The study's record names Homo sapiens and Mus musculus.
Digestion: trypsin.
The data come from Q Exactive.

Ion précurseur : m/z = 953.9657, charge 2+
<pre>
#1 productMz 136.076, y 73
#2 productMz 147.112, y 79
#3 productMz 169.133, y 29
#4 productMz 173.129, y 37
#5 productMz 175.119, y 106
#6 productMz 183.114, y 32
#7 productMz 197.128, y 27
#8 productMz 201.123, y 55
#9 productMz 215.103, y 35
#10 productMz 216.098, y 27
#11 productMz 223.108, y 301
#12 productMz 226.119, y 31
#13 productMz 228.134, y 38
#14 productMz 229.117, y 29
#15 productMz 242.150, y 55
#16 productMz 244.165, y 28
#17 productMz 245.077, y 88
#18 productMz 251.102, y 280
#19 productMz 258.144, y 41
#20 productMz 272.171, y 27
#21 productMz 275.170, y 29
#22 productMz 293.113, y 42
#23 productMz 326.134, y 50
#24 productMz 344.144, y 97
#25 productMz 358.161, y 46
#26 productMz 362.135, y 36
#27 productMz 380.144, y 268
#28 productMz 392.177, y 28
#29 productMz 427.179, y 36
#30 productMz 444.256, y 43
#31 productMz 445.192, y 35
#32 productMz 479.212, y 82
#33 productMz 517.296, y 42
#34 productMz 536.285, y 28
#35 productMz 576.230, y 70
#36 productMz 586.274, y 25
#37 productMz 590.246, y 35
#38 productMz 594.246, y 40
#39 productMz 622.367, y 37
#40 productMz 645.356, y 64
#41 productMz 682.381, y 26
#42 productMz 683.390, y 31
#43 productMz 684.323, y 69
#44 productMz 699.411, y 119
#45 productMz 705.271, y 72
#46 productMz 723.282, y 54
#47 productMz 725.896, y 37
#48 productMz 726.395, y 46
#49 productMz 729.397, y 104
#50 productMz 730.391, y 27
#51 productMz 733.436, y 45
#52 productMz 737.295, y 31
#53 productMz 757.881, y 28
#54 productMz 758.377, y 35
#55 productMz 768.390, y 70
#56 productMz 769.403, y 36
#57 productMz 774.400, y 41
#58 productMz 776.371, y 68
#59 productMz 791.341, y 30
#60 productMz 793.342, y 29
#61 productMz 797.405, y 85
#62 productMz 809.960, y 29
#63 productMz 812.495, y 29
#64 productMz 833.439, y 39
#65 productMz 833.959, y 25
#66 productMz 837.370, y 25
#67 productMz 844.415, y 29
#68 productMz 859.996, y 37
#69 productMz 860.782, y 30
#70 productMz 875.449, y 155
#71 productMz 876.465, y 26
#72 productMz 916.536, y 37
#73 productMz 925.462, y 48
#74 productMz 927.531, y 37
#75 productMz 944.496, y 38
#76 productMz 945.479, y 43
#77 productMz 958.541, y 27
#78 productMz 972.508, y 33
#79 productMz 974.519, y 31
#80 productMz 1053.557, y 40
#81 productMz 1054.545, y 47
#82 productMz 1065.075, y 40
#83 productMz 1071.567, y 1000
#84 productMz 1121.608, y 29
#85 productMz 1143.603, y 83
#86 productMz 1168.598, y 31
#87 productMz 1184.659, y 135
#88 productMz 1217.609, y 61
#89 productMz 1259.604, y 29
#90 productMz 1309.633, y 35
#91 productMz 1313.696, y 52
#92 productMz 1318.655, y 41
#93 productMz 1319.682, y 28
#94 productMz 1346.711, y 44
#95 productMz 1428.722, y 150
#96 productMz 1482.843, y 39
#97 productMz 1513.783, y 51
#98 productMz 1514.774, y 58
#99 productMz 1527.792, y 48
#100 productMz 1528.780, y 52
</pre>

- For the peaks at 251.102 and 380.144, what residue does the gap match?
  The gap equals 129.042 and corresponds to glutamate (E), which has a residue mass of 129.043.

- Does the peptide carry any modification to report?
  None to report.

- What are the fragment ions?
  y9 (1071.567) | a2 (223.108) | b2 (251.102) | b3 (380.144) | y7 (875.449) | y12 (1428.722) | y10 (1184.659) | int EVD (344.144) | int DE (245.077) | b4 (479.212) | y1 (147.112) | immonium Y (136.076) | b6-H2O (705.271) | b5-H2O (576.230) | int PVTEQE (684.323) | y5 (645.356) | int LQ (242.150) | int VT (201.123) | b6 (723.282) | y11 (1313.696) | int EVD-H2O (326.134) | y13 (1527.792) | y9-NH3 (1054.545) | int DEL (358.161) | y4 (517.296) | int YE (293.113) | y6 (774.400) | y2-NH3 (258.144) | y9-H2O (1053.557) | b5 (594.246) | int VT-CO (173.129) | b3-H2O (362.135) | int VD (215.103) | int VT-H2O (183.114) | y8 (974.519) | int EV (229.117) | y2 (275.170) | int PV-CO (169.133) | y9 2+ (536.285) | int PV (197.128)

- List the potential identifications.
  - SYEVDELPVTEQELQK - 99%